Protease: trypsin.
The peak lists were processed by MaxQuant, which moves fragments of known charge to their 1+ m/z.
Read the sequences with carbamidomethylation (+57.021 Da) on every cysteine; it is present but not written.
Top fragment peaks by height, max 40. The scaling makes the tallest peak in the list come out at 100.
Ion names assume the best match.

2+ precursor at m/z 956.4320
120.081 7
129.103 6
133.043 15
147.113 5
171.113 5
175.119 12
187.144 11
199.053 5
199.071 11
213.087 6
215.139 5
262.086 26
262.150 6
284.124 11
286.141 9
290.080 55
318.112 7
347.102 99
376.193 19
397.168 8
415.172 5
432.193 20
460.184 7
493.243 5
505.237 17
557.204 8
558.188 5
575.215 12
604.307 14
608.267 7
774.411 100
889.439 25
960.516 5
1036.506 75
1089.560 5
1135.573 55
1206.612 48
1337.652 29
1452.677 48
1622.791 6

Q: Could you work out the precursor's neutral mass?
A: It comes to 1910.849 Da, via (m/z − 1.00728) × 2.

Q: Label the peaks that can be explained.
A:
| m/z | ion |
|---|---|
| 175.119 | y1 +R |
| 262.150 | y2 +S |
| 376.193 | y3 +N |
| 505.237 | y4 +E |
| 604.307 | y5 +V |
| 774.411 | y7 +GL |
| 889.439 | y8 +D |
| 1036.506 | y9 +F |
| 1135.573 | y10 +V |
| 1206.612 | y11 +A |
| 1337.652 | y12 +M |
| 1452.677 | y13 +D |
| 1622.791 | y15 +GI |
| 290.080 | b2 +CE |
| 347.102 | b3 +G |
| 460.184 | b4 +I |
| 575.215 | b5 +D |
| 557.204 | b5-H2O |
| 133.043 | a1 |
| 262.086 | a2 |
| 432.193 | a4 |
| 171.113 | internal GI |
| 286.141 | internal GID |
| 318.112 | internal DMA |
| 120.081 | immonium F |

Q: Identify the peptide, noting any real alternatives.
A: CEGIDMAVFDGLVENSR (prob. 99%)

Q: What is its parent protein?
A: Protein arginine N-methyltransferase 7 (SFRICE_000823, A0A2H1WKU8, Spodoptera frugiperda), residues 534 to 550; the same sequence is also encoded elsewhere (other genes: 1).

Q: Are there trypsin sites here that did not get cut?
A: None were missed.